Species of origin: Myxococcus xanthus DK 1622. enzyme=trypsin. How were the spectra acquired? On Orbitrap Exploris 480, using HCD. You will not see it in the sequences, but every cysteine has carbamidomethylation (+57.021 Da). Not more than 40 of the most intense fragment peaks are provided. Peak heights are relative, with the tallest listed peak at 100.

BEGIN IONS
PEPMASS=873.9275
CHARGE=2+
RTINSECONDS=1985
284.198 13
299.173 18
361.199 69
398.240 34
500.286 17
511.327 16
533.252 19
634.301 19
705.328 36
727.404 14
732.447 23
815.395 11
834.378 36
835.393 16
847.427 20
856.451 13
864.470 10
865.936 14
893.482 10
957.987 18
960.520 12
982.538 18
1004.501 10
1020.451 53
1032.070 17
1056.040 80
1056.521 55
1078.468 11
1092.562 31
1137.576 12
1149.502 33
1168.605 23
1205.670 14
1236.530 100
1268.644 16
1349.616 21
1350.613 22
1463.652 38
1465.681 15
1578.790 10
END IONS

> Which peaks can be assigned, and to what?
361.20: y2 +WR
533.25: y4 +GD
634.30: y5 +T
705.33: y6 +A
834.38: y7 +E
1020.45: y8 +W
1149.50: y9 +E
1236.53: y10 +S
1349.62: y11 +L
1463.65: y12 +N
284.20: b3 +VAI
398.24: b4 +N
511.33: b5 +L
727.40: b7 +SE
815.40: y14-H2O²⁺
299.17: AIN internal
1350.61: y11+i

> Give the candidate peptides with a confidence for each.
VAINLSEWEATGDWR (very high)